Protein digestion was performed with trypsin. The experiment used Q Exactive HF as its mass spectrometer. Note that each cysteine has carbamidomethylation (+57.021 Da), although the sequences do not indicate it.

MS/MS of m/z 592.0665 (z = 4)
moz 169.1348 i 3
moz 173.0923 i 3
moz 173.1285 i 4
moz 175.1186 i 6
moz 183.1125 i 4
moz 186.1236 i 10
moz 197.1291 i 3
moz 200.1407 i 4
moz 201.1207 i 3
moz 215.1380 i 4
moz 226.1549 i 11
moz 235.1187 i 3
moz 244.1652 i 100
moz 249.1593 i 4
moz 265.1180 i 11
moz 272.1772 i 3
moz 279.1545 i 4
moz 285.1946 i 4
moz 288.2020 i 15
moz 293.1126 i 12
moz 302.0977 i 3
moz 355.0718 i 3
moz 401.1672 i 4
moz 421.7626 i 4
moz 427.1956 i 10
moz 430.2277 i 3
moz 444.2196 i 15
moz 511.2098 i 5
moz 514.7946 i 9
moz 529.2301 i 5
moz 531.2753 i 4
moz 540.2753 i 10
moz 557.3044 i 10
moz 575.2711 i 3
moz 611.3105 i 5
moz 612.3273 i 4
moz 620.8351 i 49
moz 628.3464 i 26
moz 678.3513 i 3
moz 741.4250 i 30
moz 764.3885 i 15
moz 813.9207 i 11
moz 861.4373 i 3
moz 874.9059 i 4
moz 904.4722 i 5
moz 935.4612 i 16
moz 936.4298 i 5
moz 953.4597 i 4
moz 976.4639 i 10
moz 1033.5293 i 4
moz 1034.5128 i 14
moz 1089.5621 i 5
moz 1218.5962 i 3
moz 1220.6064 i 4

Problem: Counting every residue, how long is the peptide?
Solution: The peptide is 21 residues long.

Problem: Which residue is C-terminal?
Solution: That is lysine (K).

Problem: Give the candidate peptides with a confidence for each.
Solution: KSNNLALYEIGKVFEQTADPK, probability 0.99

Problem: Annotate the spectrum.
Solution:
m/z 244.1652: y(2)
m/z 430.2277: y(4)
m/z 531.2753: y(5)
m/z 1034.5128: y(9)
m/z 444.2196: b(4)
m/z 557.3044: b(5)
m/z 279.1545: b(5)²⁺
m/z 628.3464: b(6)
m/z 741.4250: b(7)
m/z 1033.5293: b(9)
m/z 612.3273: b(16)³⁺
m/z 226.1549: y(2)-H2O
m/z 427.1956: b(4)-NH3
m/z 540.2753: b(5)-NH3
m/z 611.3105: b(6)-NH3
m/z 173.0923: internal TA
m/z 186.1236: internal GK
m/z 265.1180: internal YE-CO
m/z 293.1126: internal YE

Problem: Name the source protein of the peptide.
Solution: Phenylalanine--tRNA ligase beta subunit (pheT, Q8CWX2), residues 569 to 589.

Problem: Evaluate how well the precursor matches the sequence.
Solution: The theoretical m/z is 592.0654, which gives an error of +1.8 ppm.